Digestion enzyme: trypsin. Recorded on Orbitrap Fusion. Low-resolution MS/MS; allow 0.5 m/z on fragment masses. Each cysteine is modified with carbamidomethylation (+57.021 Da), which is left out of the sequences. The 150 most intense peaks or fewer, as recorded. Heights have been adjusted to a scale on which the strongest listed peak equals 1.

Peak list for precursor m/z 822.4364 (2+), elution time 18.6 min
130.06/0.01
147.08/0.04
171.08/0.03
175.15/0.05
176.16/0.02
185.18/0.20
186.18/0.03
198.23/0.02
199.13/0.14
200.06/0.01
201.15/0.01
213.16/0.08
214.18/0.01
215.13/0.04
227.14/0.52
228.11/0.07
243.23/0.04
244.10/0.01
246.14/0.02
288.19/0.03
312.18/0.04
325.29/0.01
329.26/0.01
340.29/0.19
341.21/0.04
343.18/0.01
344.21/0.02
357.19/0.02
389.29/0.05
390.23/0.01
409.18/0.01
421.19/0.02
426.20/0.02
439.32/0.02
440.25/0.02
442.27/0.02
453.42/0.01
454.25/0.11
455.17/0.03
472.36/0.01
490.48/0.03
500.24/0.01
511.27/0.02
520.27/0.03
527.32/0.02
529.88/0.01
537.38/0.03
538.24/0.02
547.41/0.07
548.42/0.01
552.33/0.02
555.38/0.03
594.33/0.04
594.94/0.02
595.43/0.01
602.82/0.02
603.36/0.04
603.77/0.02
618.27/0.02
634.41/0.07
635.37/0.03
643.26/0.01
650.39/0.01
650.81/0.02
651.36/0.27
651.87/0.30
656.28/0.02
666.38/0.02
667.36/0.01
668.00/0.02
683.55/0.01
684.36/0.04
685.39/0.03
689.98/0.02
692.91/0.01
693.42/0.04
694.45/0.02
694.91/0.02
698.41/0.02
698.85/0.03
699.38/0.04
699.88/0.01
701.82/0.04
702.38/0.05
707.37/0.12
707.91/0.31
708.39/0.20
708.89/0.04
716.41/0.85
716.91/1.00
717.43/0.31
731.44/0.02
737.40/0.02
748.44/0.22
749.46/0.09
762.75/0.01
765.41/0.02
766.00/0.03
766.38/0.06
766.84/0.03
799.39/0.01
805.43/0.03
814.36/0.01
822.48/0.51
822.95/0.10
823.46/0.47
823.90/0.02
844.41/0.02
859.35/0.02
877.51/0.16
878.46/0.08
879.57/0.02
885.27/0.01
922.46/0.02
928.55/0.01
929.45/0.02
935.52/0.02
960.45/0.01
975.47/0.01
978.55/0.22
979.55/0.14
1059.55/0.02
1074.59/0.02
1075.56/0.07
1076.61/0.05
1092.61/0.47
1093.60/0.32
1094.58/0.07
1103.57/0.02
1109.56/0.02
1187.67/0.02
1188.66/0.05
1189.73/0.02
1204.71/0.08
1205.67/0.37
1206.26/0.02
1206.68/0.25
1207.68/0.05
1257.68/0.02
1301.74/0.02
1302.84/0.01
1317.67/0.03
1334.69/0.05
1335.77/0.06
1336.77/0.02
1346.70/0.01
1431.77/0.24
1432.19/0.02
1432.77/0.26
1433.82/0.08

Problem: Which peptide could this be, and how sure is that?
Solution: IVPEINTENSGTTIR, probability 99%

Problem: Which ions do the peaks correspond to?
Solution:
175.15	y1
288.19	y2
389.29	y3
490.48	y4
547.41	y5
634.41	y6
748.44	y7
877.51	y8
978.55	y9
1092.61	y10
1205.67	y11
603.36	y11++
1334.69	y12
668.00	y12++
1431.77	y13
716.41	y13++
766.00	y14++
213.16	b2
1074.59	y10-H2O
1075.56	y10-NH3
1187.67	y11-H2O
1188.66	y11-NH3
1317.67	y12-NH3
707.37	y13-H2O++
185.18	a2
390.23	y3 iso1
548.42	y5 iso1
635.37	y6 iso1
878.46	y8 iso1
979.55	y9 iso1
1076.61	y10-NH3 iso1
1093.60	y10 iso1
1189.73	y11-NH3 iso1

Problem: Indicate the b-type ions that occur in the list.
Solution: b2.

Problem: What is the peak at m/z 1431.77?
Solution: m/z 1431.77 is assigned as y13, that is, the last 13 residues (PEINTENSGTTIR), charge 1+.

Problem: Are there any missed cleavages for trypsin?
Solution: None were missed.

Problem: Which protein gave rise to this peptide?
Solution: 3-phosphoshikimate 1-carboxyvinyltransferase (aroA, A9A231), residues 80 to 94.